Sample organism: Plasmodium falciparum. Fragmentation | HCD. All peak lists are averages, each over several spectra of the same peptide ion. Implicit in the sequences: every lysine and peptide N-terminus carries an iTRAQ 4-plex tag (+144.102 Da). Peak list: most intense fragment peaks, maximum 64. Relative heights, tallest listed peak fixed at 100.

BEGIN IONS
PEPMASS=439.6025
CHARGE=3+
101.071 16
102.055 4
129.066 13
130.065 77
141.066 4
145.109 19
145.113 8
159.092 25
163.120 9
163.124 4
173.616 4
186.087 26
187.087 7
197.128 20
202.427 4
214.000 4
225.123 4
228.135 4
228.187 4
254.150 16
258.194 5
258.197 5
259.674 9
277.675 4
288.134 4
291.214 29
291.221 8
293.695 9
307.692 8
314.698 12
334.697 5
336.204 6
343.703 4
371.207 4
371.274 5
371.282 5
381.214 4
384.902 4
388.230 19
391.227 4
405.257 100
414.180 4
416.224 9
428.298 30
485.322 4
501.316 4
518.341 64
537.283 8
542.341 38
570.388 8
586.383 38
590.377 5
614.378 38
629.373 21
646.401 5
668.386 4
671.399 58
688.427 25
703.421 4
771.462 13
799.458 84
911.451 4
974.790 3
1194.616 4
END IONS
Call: LIGWGQINK, 99%
Matched intensity: 63%
Bond coverage: 8 of 8
Order not shown by the fragments: none
Fragment assignments: 101.071 [immonium Q], 145.109 [tag ion], 159.092 [immonium W], 186.087 [int GQ], 187.087 [int GQ isotope], 228.135 [int IN], 258.194 [b(1)], 259.674 [y(3)++], 291.214 [y(1)], 343.703 [y(5)-NH3++], 371.274 [b(2)], 388.230 [y(2)-NH3], 405.257 [y(2)], 428.298 [b(3)], 501.316 [y(3)-NH3], 518.341 [y(3)], 586.383 [a(4)], 614.378 [b(4)], 629.373 [y(4)-NH3], 646.401 [y(4)], 671.399 [b(5)], 703.421 [y(5)], 771.462 [a(6)], 799.458 [b(6)]